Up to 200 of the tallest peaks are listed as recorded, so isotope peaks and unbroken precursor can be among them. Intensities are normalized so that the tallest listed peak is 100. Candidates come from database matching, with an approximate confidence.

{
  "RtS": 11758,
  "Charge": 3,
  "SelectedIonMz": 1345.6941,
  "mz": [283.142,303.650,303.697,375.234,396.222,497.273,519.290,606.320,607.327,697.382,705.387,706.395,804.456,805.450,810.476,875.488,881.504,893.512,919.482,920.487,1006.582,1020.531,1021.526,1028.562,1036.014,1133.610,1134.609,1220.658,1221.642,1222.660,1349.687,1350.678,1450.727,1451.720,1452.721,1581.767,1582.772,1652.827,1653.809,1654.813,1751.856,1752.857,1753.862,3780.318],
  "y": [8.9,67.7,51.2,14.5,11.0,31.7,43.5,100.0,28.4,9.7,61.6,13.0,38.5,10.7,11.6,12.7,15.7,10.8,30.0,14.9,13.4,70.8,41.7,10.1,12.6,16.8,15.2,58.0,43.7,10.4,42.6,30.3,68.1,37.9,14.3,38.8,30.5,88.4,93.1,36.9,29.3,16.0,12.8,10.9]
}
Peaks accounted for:
| m/z | ion |
|---|---|
| 375.234 | y3 |
| 519.290 | y5 |
| 606.320 | y6 |
| 705.387 | y7 |
| 804.456 | y8 |
| 919.482 | y9 |
| 1020.531 | y10 |
| 1133.610 | y11 |
| 1220.658 | y12 |
| 1349.687 | y13 |
| 1450.727 | y14 |
| 1581.767 | y15 |
| 1652.827 | y16 |
| 1751.856 | y17 |
| 497.273 | b5 |
| 1653.809 | y32-H2O++ |
| 893.512 | b9-H2O |
| 1006.582 | b10-H2O |
| 396.222 | int IPQG |
| 607.327 | y6 iso1 |
| 706.395 | y7 iso1 |
| 920.487 | y9 iso1 |
| 1021.526 | y10 iso1 |
| 1134.609 | y11 iso1 |
| 1350.678 | y13 iso1 |
| 1451.720 | y14 iso1 |
| 1452.721 | y14 iso2 |
| 1582.772 | y15 iso1 |
| 1752.857 | y17 iso1 |
| 1753.862 | y17 iso2 |
First choice: TIPQGLTSLLAFNAANSLEDNLVAMTESLTDVVSGSVTR
ID confidence: good
PTMs: none
Precursor error: +2.1 ppm
Explained intensity: 78%
Bonds covered: 15 of 38
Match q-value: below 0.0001
Source protein: DAK2 domain-containing protein (IGS65_006665, A0AAX1K0X4)
Measured neutral mass: 4034.060 Da
Residues the ladder does not order: T1-G5, L6-L22, G35-S36, V37-R39

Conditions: Species sampled: Streptococcus mutans serotype C. Conditions of this sample: material: cytoplasmic membrane; medium: Terleckyj defined medium; genotype: wild type. Proteins were cut into peptides with trypsin. Run on Q Exactive HF.